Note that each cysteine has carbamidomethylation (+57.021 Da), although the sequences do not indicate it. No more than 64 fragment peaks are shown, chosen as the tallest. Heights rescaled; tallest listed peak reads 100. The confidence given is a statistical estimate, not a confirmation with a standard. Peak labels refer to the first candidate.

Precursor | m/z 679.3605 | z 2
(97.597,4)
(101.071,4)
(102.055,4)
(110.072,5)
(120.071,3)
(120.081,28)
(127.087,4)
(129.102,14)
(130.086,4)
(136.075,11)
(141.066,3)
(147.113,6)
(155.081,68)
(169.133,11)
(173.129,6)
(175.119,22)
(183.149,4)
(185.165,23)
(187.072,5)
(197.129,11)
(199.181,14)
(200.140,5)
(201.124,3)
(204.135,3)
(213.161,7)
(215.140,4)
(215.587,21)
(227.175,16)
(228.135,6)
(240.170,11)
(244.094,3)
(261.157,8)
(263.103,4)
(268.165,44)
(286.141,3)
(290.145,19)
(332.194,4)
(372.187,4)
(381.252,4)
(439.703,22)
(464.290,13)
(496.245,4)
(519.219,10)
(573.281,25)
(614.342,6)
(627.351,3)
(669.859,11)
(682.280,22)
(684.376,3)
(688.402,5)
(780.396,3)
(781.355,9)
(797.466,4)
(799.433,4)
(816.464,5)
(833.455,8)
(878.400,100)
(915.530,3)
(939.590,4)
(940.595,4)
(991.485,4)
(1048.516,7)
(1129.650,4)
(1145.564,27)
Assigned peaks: 175.12 -> y1 +R; 290.15 -> y2 +D; 519.22 -> y5 +GGD; 682.28 -> y6 +Y; 781.36 -> y7 +V; 878.40 -> y8 +P; 439.70 -> y8^2; 991.49 -> y9 +L; 496.25 -> y9^2; 1048.52 -> y10 +G; 1145.56 -> y11 +P; 573.28 -> y11^2; 213.16 -> b2 +LV; 185.17 -> a2; 127.09 -> internal PG-CO; 155.08 -> internal PG; 169.13 -> internal VP-CO; 197.13 -> internal VP; 268.17 -> internal PGL; 464.29 -> internal PGLPV; 627.35 -> internal PGLPVY; 136.08 -> immonium Y
Possible sequences:
1) LVPGLPVYGGDDR	99%
Molecular formula: C61H96N16O19
Theoretical neutral mass: 1356.7038 Da
Intensity explained: 63%
Bond coverage: 9 of 12
Order taken from the database: L1-V2, G9-D11

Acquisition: Proteolysis: trypsin. Fragmentation was carried out by HCD, with Q Exactive HF-X as the instrument.